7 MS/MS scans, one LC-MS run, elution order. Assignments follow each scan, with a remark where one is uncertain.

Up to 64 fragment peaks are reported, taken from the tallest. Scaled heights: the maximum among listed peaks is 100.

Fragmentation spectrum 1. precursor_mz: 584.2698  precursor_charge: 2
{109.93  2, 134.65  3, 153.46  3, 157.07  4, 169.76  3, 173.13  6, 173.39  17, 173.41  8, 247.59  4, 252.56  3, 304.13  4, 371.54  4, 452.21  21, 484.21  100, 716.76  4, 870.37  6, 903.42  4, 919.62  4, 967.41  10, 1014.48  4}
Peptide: SLPGMM(ox)M(ox)AAAR, less likely; or SLPGM(ox)M(ox)MAAAR, less likely; or SLPGM(ox)MM(ox)AAAR, less likely
Measured neutral mass: 1166.525 Da
Peak assignments, assuming the first:
- a(2), 173.13
- y(9)-CH4SO^2, 452.21
- y(9)^2, 484.21
- y(8), 870.37
- y(9)-CH4SO, 903.42
- y(9), 967.41

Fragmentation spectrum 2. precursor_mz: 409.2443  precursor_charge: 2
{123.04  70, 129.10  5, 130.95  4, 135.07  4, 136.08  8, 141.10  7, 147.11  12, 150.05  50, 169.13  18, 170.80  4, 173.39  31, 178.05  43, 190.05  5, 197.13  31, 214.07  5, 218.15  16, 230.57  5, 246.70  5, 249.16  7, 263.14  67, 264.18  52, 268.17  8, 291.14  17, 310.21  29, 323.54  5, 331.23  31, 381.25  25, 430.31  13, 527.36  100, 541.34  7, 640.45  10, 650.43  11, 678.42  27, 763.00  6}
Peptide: no confident match
Measured neutral mass: 816.474 Da

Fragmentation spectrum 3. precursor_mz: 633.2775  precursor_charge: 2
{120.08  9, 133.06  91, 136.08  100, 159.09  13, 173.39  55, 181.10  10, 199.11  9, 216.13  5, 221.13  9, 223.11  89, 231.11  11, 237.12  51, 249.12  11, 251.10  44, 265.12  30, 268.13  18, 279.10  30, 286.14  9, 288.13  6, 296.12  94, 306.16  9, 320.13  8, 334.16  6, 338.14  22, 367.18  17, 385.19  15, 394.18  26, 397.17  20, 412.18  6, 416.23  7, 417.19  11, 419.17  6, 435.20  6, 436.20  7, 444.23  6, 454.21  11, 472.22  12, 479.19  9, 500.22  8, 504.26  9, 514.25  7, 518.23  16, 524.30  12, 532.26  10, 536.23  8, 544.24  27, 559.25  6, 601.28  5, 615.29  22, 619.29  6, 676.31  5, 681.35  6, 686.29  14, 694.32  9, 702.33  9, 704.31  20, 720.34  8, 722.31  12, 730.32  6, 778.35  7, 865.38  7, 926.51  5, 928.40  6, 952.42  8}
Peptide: no peptide assigned
Measured neutral mass: 1264.540 Da

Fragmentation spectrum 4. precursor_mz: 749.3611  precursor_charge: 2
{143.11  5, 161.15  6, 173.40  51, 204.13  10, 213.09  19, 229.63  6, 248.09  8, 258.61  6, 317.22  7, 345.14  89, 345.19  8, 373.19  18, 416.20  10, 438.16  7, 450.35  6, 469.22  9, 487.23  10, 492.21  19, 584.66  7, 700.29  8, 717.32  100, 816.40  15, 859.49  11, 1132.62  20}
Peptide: unknown
Measured neutral mass: 1496.708 Da

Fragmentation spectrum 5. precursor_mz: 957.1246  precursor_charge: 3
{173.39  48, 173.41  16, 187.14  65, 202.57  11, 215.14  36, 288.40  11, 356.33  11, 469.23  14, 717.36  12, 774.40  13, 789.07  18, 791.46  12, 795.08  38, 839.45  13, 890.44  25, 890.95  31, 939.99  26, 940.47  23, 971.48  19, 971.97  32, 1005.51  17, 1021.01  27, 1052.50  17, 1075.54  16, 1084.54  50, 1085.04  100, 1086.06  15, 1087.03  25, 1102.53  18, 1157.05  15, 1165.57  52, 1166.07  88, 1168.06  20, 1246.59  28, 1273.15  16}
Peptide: none found
Measured neutral mass: 2868.352 Da

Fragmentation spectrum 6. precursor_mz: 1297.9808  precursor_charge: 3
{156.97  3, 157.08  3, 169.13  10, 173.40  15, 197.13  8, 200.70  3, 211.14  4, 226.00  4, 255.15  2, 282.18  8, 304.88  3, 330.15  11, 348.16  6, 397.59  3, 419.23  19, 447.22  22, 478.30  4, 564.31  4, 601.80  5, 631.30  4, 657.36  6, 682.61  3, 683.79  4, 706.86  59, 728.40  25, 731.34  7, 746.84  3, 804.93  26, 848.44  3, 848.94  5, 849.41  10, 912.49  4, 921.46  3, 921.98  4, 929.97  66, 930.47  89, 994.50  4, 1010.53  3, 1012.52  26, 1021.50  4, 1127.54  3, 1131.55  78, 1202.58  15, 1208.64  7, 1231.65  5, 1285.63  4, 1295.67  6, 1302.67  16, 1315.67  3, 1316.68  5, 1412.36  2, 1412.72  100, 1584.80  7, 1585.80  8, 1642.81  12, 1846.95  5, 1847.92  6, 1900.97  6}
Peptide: unknown
Measured neutral mass: 3890.921 Da

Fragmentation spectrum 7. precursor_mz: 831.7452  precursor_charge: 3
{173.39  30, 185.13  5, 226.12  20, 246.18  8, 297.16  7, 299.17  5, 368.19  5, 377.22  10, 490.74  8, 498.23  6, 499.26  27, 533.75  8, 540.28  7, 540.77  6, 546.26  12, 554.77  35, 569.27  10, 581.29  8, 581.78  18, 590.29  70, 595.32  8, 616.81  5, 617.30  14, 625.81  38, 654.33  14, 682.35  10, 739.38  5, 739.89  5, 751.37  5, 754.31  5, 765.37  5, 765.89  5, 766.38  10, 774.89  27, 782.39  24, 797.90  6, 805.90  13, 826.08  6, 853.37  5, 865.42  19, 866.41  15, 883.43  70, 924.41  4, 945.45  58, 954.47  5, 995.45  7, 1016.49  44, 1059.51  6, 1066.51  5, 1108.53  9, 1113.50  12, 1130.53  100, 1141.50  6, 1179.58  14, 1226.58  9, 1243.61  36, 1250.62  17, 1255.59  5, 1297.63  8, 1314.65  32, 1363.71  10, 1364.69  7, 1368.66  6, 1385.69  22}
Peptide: unidentified
Measured neutral mass: 2492.214 Da

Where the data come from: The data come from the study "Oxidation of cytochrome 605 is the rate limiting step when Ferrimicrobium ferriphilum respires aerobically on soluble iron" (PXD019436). Biological source: Ferrimicrobium acidiphilum DSM 19497. Sample conditions: run type: fraction series; strain: DSM 19497; material: cells; fraction: basic reverse phase fraction 12. The proteins were cleaved with trypsin. Data were collected with HCD fragmentation on Orbitrap Fusion.